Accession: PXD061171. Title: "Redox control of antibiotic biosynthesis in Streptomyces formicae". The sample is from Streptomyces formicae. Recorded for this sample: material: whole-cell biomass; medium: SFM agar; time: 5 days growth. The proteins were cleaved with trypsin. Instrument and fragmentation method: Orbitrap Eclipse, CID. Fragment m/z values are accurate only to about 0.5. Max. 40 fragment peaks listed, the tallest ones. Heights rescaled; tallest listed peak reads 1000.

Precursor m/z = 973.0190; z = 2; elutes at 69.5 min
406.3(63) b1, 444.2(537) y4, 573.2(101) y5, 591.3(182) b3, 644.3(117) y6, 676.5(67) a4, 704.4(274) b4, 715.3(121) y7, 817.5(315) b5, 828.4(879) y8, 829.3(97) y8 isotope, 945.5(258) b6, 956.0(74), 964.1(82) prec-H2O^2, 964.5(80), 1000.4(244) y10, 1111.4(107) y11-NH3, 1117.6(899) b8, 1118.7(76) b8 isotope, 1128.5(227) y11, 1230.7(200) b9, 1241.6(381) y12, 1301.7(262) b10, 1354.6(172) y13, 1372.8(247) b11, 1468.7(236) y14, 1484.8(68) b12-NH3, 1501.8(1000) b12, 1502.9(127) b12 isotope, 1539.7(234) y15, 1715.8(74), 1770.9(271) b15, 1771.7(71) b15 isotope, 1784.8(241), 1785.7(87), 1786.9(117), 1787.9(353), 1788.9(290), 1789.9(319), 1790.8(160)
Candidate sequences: {"(+304.21)-TANLLQGDLAAEPGDR": "99%"}
Chemical formula: C76[13C]7H138N22[15N]2O29
Theoretical neutral mass: 1944.0237 Da
Share of listed intensity explained: 82%
Cleavages seen: 12 of 15
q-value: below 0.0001
Protein: AMP-dependent synthetase/ligase domain-containing protein (KY5_3206, A0A291Q9W1)
Residues: 50-65
Observed mass: 1944.023 Da